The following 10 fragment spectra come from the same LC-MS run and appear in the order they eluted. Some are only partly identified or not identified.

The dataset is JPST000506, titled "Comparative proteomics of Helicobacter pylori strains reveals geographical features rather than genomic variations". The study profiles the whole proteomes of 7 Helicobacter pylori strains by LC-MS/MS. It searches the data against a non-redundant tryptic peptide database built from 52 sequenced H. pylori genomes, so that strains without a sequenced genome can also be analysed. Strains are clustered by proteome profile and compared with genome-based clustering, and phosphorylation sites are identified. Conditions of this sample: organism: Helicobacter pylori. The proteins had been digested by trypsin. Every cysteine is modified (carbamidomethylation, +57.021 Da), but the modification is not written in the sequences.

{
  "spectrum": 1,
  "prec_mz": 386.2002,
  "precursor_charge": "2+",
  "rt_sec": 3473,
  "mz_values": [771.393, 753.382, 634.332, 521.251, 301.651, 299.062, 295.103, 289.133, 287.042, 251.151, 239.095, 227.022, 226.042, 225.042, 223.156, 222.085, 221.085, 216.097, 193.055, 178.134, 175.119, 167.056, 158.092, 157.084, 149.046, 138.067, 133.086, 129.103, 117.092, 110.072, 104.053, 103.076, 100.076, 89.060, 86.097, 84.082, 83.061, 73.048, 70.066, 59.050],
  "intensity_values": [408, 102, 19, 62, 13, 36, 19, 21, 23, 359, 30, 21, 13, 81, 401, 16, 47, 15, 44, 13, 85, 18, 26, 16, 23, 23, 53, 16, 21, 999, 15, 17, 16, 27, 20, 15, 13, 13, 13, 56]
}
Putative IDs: none found
Observed mass: 770.386 Da

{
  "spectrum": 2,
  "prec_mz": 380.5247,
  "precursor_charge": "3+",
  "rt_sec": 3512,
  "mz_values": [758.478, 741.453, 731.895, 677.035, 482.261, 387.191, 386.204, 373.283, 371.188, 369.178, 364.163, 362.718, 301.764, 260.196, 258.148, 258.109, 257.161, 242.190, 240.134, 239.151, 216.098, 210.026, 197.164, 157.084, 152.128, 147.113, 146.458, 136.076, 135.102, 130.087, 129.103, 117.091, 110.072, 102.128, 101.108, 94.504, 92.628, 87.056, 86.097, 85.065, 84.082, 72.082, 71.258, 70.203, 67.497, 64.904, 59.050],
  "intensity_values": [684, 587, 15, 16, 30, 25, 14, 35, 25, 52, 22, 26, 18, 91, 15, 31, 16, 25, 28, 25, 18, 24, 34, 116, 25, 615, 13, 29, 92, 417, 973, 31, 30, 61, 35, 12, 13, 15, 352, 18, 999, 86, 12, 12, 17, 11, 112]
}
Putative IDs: unidentified
Observed mass: 1138.552 Da

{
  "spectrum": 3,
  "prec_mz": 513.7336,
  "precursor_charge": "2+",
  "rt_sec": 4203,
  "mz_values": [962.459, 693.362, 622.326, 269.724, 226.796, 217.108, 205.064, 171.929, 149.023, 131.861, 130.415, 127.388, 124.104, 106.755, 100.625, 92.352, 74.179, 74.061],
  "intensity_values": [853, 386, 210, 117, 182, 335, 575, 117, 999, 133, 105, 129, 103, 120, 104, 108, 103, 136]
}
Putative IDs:
1. M(+15.99)GEASQM(+15.99)LK (0.90)
Molecular formula: C40H71N11O16S2 | Bond coverage: 3 of 8 | Observed mass: 1025.453 Da | Order not shown by the fragments: M1-G2, S5-K9
Ion assignments:
ion	m/z
b2	205.06
y5	622.33
y6	693.36

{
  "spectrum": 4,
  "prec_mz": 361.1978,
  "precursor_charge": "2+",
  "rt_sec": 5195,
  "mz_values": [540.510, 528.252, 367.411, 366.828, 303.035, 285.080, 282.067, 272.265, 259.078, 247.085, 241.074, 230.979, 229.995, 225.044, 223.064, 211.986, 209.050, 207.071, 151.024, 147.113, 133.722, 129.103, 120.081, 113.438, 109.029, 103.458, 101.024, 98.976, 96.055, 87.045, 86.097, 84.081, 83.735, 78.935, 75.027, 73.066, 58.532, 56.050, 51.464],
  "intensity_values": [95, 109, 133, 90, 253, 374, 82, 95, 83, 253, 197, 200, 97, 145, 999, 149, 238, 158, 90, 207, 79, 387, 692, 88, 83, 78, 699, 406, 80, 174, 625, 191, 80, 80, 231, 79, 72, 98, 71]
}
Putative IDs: no reliable match
Observed mass: 720.381 Da

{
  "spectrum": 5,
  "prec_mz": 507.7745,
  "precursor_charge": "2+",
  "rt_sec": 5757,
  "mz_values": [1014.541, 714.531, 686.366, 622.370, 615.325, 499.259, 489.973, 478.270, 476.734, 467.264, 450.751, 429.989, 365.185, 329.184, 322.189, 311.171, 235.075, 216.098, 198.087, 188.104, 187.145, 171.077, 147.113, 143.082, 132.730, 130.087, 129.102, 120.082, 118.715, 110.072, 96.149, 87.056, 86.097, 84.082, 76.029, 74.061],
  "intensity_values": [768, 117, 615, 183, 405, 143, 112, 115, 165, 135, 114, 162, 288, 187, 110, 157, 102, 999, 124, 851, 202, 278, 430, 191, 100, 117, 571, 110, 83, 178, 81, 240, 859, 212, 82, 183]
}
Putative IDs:
1. NTLAHIAM(+15.99)K (0.99)
Molecular formula: C43H75N13O13S | Bond coverage: 7 of 8 | Observed mass: 1013.534 Da | Order not shown by the fragments: A7-M8
Ion assignments:
ion	m/z
imm(T)	74.06
imm(K-NH3)	84.08
imm(L/I)	86.10
a1	87.06
imm(H)	110.07
y1-H2O	129.10
y1-NH3	130.09
y1	147.11
a2	188.10
b2-H2O	198.09
b2	216.10
b3-H2O	311.17
int LAH	322.19
b3	329.18
y3	365.19
y8^2	450.75
y4	478.27
prec-NH3^2	499.26
y5	615.33
y6-CH4SO	622.37
y6	686.37
prec	1014.54

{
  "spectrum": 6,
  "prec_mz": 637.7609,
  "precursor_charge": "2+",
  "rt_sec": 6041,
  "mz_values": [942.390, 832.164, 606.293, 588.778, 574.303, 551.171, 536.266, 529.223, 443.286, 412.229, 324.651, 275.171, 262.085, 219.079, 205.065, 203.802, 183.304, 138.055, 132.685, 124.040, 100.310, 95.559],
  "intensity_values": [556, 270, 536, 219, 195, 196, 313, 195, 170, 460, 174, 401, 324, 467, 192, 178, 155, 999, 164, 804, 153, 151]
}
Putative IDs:
1. AM(+15.99)NPM(+15.99)SDGYTR (0.60)
2. anything else (0.40)
Observed mass: 1273.507 Da
Ion assignments:
ion	m/z
b2	219.08
y8	942.39

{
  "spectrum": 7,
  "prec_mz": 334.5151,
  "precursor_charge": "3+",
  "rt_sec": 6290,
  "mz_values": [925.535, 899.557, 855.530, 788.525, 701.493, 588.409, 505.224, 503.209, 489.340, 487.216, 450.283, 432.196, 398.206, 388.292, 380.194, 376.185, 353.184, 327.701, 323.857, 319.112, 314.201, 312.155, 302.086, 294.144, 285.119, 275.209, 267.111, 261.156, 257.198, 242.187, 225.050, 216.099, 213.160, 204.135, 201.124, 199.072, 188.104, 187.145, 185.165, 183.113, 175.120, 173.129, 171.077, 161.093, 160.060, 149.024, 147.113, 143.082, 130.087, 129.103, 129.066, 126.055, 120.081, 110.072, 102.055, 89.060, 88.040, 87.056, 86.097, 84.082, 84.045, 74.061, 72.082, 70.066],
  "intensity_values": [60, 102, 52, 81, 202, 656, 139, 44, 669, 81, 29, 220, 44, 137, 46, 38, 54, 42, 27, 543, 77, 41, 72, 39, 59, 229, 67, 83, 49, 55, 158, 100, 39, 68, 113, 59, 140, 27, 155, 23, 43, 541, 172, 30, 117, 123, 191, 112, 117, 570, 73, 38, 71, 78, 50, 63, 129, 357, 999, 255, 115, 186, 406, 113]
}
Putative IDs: not identified
Observed mass: 1000.523 Da
Some peaks fit a peptide that may have been co-isolated: NTSIVTIKK [z=3] - y1 147.11, b2 216.10, y2 275.21, y3 388.29, y4 489.34, y5 588.41, y6 701.49, y7 788.53

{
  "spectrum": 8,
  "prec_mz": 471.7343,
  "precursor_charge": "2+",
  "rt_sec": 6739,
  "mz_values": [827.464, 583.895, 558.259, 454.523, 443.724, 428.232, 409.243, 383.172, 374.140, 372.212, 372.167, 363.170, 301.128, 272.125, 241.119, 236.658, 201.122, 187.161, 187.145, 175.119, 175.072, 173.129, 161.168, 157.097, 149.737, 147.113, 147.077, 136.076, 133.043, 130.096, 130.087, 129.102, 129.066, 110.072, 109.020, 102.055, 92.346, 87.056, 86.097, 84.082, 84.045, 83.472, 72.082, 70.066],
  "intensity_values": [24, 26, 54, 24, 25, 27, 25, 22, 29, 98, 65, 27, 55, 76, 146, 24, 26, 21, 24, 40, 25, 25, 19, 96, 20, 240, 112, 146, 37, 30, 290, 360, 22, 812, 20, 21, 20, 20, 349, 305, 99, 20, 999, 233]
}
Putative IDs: no peptide assigned
Observed mass: 941.454 Da

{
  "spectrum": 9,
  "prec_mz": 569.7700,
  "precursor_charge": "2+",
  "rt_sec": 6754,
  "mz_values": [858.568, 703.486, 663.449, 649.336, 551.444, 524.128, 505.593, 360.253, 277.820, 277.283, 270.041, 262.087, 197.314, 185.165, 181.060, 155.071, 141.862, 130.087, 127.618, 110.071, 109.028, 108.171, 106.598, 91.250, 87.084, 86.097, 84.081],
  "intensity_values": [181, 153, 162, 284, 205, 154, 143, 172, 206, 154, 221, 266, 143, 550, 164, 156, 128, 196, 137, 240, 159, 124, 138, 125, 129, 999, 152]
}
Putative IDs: no peptide assigned
Observed mass: 1137.525 Da

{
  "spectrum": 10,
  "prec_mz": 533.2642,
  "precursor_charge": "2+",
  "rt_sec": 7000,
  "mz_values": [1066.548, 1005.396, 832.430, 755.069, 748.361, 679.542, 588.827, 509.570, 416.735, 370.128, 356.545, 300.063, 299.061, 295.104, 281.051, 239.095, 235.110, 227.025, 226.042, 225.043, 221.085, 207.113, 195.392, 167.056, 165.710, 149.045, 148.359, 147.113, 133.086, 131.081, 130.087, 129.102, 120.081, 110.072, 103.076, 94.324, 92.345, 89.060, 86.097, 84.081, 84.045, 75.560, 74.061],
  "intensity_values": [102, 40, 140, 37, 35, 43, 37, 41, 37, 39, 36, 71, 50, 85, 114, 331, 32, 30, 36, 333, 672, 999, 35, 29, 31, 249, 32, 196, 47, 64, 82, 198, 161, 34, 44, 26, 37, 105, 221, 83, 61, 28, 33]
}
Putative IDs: no reliable match
Observed mass: 1064.514 Da